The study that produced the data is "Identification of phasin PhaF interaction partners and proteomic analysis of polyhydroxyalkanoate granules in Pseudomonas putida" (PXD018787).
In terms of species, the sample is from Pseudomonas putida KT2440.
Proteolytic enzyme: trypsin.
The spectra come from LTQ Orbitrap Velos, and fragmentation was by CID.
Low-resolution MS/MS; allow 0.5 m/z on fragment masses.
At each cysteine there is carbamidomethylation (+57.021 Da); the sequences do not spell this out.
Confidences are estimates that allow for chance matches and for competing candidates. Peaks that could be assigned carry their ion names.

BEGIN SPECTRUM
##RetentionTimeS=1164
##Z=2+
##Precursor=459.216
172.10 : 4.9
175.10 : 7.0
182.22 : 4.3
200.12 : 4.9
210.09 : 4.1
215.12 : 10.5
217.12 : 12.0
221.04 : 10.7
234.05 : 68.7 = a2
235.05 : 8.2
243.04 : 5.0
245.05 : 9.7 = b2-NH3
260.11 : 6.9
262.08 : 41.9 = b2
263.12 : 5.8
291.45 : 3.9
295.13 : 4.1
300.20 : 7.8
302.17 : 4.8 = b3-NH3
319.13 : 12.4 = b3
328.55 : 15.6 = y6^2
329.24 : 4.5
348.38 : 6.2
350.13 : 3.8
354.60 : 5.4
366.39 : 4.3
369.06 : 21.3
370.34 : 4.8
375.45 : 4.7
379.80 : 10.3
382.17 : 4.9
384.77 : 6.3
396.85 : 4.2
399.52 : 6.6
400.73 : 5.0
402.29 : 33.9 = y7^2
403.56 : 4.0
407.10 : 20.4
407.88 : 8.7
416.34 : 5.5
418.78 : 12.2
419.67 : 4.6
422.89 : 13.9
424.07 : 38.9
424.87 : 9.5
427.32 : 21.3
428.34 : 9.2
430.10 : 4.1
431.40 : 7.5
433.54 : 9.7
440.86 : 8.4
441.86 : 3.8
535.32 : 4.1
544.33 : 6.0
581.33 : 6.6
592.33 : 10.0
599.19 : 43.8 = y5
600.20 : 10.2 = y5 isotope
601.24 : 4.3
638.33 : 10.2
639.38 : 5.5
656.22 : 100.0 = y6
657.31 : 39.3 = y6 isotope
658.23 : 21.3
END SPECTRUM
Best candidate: NFGPAM[+15.9949]HK (fairly high, 90%) / NFGPAMH[+15.9949]K (very low, 5%)
Mods: oxidation on M6
Molecular formula: C40H60N12O11S
Calculated monoisotopic mass: 916.4225 Da
Cleavages seen: 3 of 7
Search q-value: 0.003
Precursor neutral mass: 916.417 Da